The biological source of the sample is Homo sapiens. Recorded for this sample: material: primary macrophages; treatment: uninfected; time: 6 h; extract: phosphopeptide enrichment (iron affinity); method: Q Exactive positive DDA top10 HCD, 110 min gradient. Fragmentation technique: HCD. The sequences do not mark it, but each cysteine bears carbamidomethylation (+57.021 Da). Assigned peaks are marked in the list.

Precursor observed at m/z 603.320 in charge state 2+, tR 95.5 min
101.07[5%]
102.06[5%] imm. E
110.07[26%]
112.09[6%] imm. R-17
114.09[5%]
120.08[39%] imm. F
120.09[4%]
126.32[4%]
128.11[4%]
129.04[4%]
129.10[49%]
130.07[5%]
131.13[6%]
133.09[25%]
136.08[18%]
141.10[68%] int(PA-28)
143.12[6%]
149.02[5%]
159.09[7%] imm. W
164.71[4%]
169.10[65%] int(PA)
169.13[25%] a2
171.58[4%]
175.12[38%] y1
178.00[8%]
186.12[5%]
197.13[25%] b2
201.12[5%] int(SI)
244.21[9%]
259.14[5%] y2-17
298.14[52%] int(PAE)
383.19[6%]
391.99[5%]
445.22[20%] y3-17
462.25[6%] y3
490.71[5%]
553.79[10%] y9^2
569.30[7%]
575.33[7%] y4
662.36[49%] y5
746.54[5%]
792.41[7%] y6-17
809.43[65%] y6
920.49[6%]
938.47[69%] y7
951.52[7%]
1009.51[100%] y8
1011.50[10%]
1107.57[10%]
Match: VPAEFSIWTR [confident]
Mods: none; Intensity explained: 72%; Measured neutral mass: 1204.625 Da; Stretches of unproven order: W8-T9